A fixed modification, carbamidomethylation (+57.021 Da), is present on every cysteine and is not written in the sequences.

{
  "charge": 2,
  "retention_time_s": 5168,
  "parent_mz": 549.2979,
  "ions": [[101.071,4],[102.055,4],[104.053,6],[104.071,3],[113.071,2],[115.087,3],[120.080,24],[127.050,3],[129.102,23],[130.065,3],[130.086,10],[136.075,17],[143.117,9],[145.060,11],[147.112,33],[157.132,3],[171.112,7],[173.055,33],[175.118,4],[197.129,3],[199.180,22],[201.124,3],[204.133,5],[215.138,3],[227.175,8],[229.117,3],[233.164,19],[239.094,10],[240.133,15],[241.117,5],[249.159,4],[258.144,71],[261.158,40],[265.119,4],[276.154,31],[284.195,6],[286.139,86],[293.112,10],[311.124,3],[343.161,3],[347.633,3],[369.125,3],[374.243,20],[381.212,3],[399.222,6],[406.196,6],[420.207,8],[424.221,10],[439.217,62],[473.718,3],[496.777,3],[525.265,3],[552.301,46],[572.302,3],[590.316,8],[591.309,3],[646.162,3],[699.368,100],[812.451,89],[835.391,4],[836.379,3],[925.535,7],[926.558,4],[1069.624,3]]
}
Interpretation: DGLLFLYEK
Est. probability: 99%
Modifications: none
Elemental formula: C53H80N10O15
Theoretical neutral mass: 1096.5805 Da
Precursor mass error: +0.7 ppm
Backbone bonds with an ion: 7 of 8
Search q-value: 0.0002
Precursor neutral mass: 1096.581 Da
Order not shown by the fragments: D1-G2
Matched peaks: 102.055: immonium E, 120.080: immonium F, 129.102: y_1-H2O, 130.086: y_1-NH3, 136.075: immonium Y, 143.117: GL-CO internal, 145.060: a_2, 147.112: y_1, 171.112: GL internal, 173.055: b_2, 199.180: LL-CO internal, 227.175: LL internal, 233.164: LF-CO internal, 258.144: a_3, 261.158: LF internal, 265.119: YE-CO internal, 276.154: y_2, 284.195: GLL internal, 286.139: b_3, 293.112: YE internal, 374.243: LLF internal, 381.212: b_4-H2O, 399.222: b_4, 406.196: LYE internal, 424.221: FLY internal, 439.217: y_3, 552.301: y_4, 699.368: y_5, 812.451: y_6, 925.535: y_7

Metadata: organism=Marchantia polymorpha. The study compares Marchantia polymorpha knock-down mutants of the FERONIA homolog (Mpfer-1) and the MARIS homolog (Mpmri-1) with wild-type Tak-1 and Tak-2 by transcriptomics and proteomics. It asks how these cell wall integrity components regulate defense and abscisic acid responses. Recorded for this sample: run type: fraction series; material: thallus with rhizoids; pooled conditions: Tak-1, Tak-2, Mpfer-1, Mpmri-1; extract: strong cation exchange fractionation; fraction: SCX fraction 6. Digestion protease: trypsin. Spectra were acquired by HCD fragmentation; the instrument was Q Exactive Plus.